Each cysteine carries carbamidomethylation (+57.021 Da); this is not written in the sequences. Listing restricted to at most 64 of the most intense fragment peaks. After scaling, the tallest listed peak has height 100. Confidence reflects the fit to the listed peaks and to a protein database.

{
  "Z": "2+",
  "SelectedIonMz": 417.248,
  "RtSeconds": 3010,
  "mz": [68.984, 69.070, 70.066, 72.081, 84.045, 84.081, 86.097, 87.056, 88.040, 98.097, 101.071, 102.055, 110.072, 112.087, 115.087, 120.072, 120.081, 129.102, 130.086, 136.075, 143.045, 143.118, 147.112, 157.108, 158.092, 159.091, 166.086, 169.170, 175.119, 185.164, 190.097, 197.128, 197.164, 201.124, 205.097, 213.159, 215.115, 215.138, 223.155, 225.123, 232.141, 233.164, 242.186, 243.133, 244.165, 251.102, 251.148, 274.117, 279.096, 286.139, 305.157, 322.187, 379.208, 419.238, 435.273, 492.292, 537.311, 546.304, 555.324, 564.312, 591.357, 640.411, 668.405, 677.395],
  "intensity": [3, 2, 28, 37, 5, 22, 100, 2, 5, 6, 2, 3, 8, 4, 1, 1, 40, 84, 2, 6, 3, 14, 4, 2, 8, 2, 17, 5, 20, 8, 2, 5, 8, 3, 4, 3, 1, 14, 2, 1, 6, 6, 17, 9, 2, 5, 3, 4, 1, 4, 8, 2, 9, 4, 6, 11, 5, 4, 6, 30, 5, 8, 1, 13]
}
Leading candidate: ELVLFGR (95%)
Mods: none | Calculated mass: 832.4807 Da
Peak annotations: 72.081 imm(V), 84.045 imm(E-H2O), 86.097 imm(L/I), 102.055 a1, 112.087 imm(R-NH3), 120.081 imm(F), 157.108 y1-H2O, 158.092 y1-NH3, 175.119 y1, 185.164 int LV-CO, 205.097 int FG, 213.159 int LV, 215.115 y2-NH3, 215.138 a2, 225.123 b2-H2O, 232.141 y2, 243.133 b2, 379.208 y3, 492.292 y4, 591.357 y5

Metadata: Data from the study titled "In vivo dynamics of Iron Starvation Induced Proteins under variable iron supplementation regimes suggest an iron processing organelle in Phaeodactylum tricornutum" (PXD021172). Material from Phaeodactylum tricornutum was analysed. Recorded for this sample: material: cells. Cleavage enzyme: trypsin. MS used: Q Exactive Plus.